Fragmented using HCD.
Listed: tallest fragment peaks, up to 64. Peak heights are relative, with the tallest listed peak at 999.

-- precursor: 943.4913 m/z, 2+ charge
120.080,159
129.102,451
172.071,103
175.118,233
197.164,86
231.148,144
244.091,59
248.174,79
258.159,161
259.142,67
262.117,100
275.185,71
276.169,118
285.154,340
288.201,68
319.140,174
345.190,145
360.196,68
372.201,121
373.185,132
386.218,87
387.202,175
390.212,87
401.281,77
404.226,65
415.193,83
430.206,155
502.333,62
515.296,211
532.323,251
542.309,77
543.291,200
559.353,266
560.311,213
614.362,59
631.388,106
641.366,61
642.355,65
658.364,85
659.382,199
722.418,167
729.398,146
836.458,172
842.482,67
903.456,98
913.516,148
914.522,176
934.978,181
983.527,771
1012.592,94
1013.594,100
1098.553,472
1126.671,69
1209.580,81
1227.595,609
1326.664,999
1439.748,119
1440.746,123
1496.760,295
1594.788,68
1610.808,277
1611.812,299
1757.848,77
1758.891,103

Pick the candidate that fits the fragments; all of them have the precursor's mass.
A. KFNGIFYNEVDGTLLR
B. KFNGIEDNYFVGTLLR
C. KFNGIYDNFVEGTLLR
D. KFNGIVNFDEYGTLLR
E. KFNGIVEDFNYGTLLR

Choice E, KFNGIVEDFNYGTLLR. Count of matched b and y ions: 12 for A, 12 for B, 12 for C, 15 for D and 18 for E.

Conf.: 99%
Interpreted peaks: imm. F at 120.080 | internal NG at 172.071 | y1+ at 175.118 | a2+ at 248.174 | b2-H2O+ at 258.159 | b2-NH3+ at 259.142 | internal FN at 262.117 | b2+ at 276.169 | internal NGI at 285.154 | y2+ at 288.201 | internal FNG at 319.140 | b3-H2O+ at 372.201 | b3-NH3+ at 373.185 | b3+ at 390.212 | y3+ at 401.281 | b4-NH3+ at 430.206 | y4+ at 502.333 | b5-H2O+ at 542.309 | b5-NH3+ at 543.291 | y5+ at 559.353 | a6+ at 631.388 | b6-NH3+ at 642.355 | b6+ at 659.382 | y6+ at 722.418 | y7+ at 836.458 | b8+ at 903.456 | p-NH3++ at 934.978 | y8+ at 983.527 | y9+ at 1098.553 | y10-H2O+ at 1209.580 | y10+ at 1227.595 | y11+ at 1326.664 | y12+ at 1439.748 | y12+ M+1 at 1440.746 | y13+ at 1496.760 | y14+ at 1610.808 | y14+ M+1 at 1611.812